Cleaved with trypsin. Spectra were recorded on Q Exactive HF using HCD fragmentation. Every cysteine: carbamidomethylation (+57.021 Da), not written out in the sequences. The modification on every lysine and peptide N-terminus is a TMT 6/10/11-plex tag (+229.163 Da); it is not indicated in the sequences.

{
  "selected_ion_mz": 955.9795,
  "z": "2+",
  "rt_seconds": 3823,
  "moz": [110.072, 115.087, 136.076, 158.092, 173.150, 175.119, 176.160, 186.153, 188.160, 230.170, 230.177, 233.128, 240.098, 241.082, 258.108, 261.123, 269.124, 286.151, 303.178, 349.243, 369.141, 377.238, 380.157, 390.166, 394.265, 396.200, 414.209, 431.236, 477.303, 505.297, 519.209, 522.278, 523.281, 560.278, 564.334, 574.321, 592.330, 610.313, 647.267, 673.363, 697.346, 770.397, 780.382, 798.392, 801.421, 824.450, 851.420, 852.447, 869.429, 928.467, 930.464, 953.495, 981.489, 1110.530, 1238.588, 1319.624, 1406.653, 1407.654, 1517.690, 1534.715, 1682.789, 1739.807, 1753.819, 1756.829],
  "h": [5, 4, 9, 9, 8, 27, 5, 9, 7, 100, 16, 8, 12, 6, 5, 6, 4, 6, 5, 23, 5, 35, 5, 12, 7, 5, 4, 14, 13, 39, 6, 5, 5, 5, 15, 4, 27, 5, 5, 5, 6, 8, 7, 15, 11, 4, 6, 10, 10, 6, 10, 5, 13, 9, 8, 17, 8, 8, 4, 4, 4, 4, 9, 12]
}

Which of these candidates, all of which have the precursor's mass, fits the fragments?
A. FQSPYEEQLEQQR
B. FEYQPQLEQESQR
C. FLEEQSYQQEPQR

A, that is, FQSPYEEQLEQQR.

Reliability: secure, 99%
Assignments: 175.12 = y1; 303.18 = y2; 431.24 = y3; 560.28 = y4; 673.36 = y5; 801.42 = y6; 930.46 = y7; 1319.62 = y10; 1406.65 = y11; 1534.72 = y12; 377.24 = b1; 505.30 = b2; 592.33 = b3; 852.45 = b5; 981.49 = b6; 1110.53 = b7; 1238.59 = b8; 158.09 = y1-NH3; 286.15 = y2-NH3; 414.21 = y3-NH3; 1517.69 = y12-NH3; 574.32 = b3-H2O; 349.24 = a1; 477.30 = a2; 564.33 = a3; 824.45 = a5; 953.50 = a6; 233.13 = int. PY-CO; 240.10 = int. EQ-H2O; 258.11 = int. EQ; 261.12 = int. PY; 390.17 = int. PYE; 519.21 = int. PYEE; 647.27 = int. PYEEQ; 136.08 = Imm-Y; 230.17 = cleaved tag; 1407.65 = y11 isotope